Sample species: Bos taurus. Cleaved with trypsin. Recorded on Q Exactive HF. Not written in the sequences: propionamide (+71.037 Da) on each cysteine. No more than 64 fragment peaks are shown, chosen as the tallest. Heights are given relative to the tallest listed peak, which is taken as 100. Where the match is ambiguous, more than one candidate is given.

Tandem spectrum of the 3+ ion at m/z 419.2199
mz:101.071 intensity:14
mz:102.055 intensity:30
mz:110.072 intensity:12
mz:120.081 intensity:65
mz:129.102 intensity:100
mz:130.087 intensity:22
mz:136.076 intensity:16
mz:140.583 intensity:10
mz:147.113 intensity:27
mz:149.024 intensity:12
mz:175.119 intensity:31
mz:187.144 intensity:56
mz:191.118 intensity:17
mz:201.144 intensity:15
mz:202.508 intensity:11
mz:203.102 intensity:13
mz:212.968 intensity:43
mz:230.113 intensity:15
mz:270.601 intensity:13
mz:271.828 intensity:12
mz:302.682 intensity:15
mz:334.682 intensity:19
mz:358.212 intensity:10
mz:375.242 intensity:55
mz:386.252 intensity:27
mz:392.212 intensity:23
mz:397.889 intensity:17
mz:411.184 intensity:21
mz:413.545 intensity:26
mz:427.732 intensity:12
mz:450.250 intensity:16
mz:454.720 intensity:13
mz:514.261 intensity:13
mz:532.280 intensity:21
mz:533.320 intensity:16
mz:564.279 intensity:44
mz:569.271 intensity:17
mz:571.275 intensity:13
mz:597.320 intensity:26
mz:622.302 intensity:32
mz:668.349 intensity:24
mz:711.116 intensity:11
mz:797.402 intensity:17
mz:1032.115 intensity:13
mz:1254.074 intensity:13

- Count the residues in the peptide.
  Length: 10 residues.

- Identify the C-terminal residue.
  Arginine, i.e. R.

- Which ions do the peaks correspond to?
  175.12  y1
450.25  y3
597.32  y4
668.35  y5
334.68  y5++
797.40  y6
564.28  y9++
386.25  y3-CH4SO
533.32  y4-CH4SO
302.68  y5-CH4SO++
454.72  y7-NH3++
532.28  y9-CH4SO++
571.28  b5-NH3
397.89  p-CH4SO+++
413.55  p-NH3+++
101.07  imm Q
102.06  imm E
120.08  imm F

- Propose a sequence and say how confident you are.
  KTTQEAFM[+15.9949]KR
Confidence: 99%

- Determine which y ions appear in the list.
  y1, y3, y4, y5, y6 and y9.

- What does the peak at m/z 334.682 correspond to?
  That's y5++ at m/z 334.682, in other words the last 5 residues (AFMKR), charge 2+.

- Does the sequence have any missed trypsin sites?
  The number of missed sites is 2: after K1 and K9.

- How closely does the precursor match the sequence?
  The theoretical value, m/z 419.2203, yields a relative error of -0.9 ppm.